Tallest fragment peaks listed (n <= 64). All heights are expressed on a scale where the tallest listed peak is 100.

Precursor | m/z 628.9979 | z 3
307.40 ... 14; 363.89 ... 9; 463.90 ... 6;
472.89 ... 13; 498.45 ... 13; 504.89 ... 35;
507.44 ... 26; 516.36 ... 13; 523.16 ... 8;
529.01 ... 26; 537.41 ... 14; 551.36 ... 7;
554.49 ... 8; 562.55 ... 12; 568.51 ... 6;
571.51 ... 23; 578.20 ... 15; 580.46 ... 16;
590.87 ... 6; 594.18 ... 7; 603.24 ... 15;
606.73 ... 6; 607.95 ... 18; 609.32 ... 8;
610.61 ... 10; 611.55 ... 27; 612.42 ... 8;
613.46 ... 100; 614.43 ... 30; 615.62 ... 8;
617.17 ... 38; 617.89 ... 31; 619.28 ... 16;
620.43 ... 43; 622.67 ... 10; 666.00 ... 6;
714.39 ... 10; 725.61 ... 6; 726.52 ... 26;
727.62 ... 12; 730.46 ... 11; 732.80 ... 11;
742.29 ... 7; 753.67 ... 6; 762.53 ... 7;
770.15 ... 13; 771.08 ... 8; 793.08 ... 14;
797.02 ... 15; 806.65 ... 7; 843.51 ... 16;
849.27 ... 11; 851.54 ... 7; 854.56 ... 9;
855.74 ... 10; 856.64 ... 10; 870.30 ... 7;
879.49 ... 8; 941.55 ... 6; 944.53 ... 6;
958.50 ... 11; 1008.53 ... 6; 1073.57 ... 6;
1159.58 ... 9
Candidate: HVSNLYETSQIPIEVR - 0.99
Mods: none
Calculated monoisotopic mass: 1883.9741 Da
Precursor mass error: -1.2 ppm
Explained intensity: 41%
Measured neutral mass: 1883.972 Da
Residues the ladder does not order: H1-L5, P12-I13, V15-R16
Peaks accounted for: 307.40 y5 2+, 363.89 y6 2+, 463.90 b8-H2O 2+, 472.89 b8 2+, 498.45 y4-H2O, 507.44 b9-H2O 2+, 516.36 y4 or b9 2+, 551.36 b5, 571.51 b10-H2O 2+, 580.46 b10 2+, 613.46 y5, 614.43 y5 iso1, 714.39 b6, 726.52 y6, 727.62 y6 iso1, 742.29 b13 2+, 806.65 b14 2+, 843.51 b7, 854.56 y7, 941.55 y8, 944.53 b8, 1159.58 b10

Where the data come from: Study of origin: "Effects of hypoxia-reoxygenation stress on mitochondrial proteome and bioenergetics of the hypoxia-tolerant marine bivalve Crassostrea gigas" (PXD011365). Organism of origin: Magallana gigas. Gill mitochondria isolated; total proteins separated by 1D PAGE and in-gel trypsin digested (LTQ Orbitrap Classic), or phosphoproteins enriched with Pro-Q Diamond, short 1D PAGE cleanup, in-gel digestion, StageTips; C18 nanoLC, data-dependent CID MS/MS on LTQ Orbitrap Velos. Sample details: material: gill mitochondria; extract: phosphoprotein-enriched mitochondrial proteins. Enzyme used for proteolysis: trypsin. The fragments were produced by CID. Low-resolution MS/MS; allow 0.5 m/z on fragment masses.